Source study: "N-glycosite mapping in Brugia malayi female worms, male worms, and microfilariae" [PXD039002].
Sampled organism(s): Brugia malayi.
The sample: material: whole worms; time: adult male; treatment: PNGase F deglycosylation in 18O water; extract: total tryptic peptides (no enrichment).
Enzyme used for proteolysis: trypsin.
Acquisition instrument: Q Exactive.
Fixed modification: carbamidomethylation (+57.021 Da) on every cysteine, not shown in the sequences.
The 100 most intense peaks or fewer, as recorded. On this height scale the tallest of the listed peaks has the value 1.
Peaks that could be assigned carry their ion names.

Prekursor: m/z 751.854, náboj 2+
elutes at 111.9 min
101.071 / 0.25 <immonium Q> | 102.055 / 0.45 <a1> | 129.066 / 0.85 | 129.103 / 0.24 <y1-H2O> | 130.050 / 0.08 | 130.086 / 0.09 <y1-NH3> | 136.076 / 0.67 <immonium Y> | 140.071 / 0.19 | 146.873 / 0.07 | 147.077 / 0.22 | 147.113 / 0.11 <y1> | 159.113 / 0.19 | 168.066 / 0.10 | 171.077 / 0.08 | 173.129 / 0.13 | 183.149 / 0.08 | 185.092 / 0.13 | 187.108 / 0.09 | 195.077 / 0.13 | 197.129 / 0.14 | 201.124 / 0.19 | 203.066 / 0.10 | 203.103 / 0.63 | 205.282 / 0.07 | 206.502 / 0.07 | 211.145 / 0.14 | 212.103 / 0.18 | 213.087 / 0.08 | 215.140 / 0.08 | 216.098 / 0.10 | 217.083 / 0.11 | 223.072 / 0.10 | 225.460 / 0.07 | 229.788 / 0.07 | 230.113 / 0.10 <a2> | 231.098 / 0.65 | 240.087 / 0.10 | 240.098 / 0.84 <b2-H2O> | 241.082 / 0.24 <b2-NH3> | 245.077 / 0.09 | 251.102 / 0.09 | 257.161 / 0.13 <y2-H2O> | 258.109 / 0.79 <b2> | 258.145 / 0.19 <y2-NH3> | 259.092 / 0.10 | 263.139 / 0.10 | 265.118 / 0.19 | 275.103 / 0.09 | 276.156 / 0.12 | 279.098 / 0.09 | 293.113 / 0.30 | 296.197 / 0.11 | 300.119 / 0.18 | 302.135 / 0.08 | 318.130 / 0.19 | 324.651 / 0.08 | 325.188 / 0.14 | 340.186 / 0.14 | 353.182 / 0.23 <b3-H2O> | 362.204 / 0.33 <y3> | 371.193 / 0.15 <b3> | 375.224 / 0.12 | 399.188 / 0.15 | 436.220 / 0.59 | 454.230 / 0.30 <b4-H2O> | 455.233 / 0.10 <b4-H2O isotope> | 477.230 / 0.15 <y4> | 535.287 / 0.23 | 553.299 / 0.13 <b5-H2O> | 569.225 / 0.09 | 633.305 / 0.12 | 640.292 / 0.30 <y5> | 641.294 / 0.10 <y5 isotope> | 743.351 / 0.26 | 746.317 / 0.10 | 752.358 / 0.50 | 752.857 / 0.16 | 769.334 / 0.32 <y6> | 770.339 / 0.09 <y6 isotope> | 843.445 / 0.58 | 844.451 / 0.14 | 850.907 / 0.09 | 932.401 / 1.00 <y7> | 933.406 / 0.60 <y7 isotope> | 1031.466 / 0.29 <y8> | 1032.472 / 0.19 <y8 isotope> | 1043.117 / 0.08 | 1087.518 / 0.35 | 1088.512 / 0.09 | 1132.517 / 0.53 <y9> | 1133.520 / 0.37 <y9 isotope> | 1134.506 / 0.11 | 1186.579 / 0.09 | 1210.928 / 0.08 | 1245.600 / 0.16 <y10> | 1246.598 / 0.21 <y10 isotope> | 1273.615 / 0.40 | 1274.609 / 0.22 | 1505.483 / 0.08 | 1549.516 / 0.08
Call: EQITVYEYDSQK
ID confidence: secure
Other possibilities: none
Elemental formula: C66H99N15O25; Theoretical neutral mass: 1501.6937 Da; Precursor neutral mass: 1501.693 Da; Order not fixed by the main ion series: E1-Q2, S10-Q11